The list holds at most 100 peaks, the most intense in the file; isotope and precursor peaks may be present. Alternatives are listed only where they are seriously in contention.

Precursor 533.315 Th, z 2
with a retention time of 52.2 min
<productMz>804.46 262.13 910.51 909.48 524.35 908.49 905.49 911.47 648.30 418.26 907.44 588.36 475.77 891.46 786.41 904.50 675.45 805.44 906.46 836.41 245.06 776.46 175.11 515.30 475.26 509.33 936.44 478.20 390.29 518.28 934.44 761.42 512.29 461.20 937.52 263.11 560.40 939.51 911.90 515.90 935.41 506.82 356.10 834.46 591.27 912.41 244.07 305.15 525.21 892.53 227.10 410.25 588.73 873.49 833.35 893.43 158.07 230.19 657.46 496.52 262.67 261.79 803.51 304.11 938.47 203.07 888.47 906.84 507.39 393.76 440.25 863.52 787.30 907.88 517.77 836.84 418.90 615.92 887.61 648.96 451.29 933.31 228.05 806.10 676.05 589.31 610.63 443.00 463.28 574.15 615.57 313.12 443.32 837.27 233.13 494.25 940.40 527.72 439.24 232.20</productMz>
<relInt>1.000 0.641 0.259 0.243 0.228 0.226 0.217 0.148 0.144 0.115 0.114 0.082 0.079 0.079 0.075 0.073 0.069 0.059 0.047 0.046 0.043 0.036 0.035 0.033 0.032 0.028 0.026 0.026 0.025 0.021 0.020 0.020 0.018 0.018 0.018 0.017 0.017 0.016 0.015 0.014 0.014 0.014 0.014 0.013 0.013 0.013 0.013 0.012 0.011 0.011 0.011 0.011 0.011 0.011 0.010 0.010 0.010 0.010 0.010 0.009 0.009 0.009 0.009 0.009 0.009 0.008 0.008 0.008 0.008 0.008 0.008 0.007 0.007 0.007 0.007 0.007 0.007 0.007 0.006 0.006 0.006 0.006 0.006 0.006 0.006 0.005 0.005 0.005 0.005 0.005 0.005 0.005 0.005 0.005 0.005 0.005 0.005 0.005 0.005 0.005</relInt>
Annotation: 804.46: b(5), 262.13: y(2), 524.35: p-H2O(2+), 648.30: y(6), 418.26: b(1), 588.36: b(3), 891.46: b(6), 786.41: b(5)-H2O, 675.45: b(4), 805.44: b(5) isotope, 245.06: y(2)-NH3, 776.46: a(5), 175.11: y(1), 475.26: b(2), 478.20: y(4), 390.29: a(1), 892.53: b(6) isotope, 787.30: b(5)-H2O isotope
Matches:
#1 (+304.21)-LGISESR, probability 0.95
#2 (+304.21)-LVATDSR, probability 0.05
The evidence is split between these peptides.
PTMs: a TMTpro tag on the N-terminus
Backbone bonds with an ion: 6 of 6
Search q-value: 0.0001
Measured neutral mass: 1064.615 Da

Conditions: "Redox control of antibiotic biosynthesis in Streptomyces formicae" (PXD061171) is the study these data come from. The sample under study is from Streptomyces formicae. The sample: material: whole-cell biomass; medium: SFM agar; time: 5 days growth. Protein digestion was performed with trypsin. Precursors were fragmented using CID; instrument: Orbitrap Eclipse. Fragment m/z values are accurate only to about 0.5.